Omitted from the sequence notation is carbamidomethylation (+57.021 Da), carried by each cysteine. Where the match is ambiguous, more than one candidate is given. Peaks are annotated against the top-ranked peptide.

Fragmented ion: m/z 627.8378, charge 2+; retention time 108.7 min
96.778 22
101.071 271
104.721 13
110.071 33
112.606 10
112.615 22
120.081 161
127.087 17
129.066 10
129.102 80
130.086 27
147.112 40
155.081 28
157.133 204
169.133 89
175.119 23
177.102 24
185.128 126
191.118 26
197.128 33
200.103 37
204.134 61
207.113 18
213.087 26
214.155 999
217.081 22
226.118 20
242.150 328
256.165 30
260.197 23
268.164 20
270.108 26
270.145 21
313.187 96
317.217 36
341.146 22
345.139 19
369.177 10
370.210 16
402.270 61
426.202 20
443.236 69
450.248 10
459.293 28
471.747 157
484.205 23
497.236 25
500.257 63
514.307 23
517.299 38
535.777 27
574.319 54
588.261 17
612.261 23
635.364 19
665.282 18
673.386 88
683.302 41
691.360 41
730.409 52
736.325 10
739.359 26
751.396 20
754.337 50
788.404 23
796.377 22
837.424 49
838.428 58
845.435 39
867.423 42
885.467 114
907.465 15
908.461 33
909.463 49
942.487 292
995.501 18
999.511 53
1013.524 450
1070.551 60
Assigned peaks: no assignments
Peptide candidates: unidentified
Measured neutral mass: 1253.661 Da

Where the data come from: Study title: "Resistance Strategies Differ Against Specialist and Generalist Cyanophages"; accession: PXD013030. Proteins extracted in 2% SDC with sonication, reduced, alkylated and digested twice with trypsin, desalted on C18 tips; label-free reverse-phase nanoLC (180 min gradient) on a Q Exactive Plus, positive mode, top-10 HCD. The sample: organism: Synechococcus; treatment: cyanophage infection. For digestion, trypsin was used. Frag. method: HCD.